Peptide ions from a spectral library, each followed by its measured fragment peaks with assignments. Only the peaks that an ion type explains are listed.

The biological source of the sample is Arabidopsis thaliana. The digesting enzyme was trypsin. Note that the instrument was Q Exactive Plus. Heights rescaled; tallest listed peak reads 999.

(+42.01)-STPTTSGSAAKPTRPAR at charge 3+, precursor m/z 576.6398
171.11 189 TP-CO internal
175.12 60 y_1
181.10 58 TP-H2O internal
199.11 197 TP internal
213.09 213 b_2-H2O
300.15 27 a_3
343.21 35 y_3
484.29 47 y_9^2
499.94 247 y_15^3
527.81 84 y_10^2
533.63 37 y_16^3
556.32 382 y_11^2
591.32 49 y_12-NH3^2
599.84 628 y_12^2
641.35 55 y_13-H2O^2
641.85 82 y_13-NH3^2
650.36 918 y_13^2
680.38 51 y_6-NH3
691.88 66 y_14-H2O^2
692.38 74 y_14-H2O^2+i
697.41 52 y_6
700.88 791 y_14^2
740.41 80 y_15-H2O^2
740.90 119 y_15-NH3^2
749.41 999 y_15^2
ID confidence: 99%

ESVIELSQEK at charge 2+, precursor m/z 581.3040
84.08 106 immonium K-NH3
86.10 999 immonium L/I
101.07 84 immonium Q
102.06 92 a_1
129.10 161 y_1-H2O
147.11 152 y_1
189.09 115 a_2
199.07 225 b_2-H2O
217.08 169 b_2
243.13 139 IE internal
298.14 233 b_3-H2O
316.15 144 b_3
491.24 238 y_4
604.33 347 y_5
715.36 106 y_6-H2O
733.37 489 y_6
846.46 453 y_7
ID confidence: 99%

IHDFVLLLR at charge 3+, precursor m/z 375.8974
86.10 999 immonium L/I
110.07 121 immonium H
120.08 214 immonium F
158.09 42 y_1-NH3
175.12 266 y_1
199.18 110 LL-CO internal
227.18 50 LL internal
235.11 118 DF-CO internal
251.15 169 b_2
253.09 82 HD internal
263.10 56 DF internal
271.17 111 y_2-NH3
288.20 273 y_2
366.18 308 b_3
401.29 616 y_3
485.25 58 a_4
513.24 202 b_4
514.37 303 y_4
612.31 136 b_5
ID confidence: 99%

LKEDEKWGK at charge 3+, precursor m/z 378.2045
84.04 158 immonium E-H2O
84.08 668 immonium K-NH3
86.10 834 immonium L/I
102.06 119 immonium E
129.10 999 y_1-H2O
130.09 89 y_1-NH3
147.11 155 y_1
186.12 110 y_2-H2O
204.13 107 y_2
315.17 114 y_5-H2O^2
390.21 127 y_3
437.21 69 y_7-H2O^2
486.25 53 b_4
501.75 49 y_8-NH3^2
510.26 92 y_8^2
891.43 60 y_7
ID confidence: 99%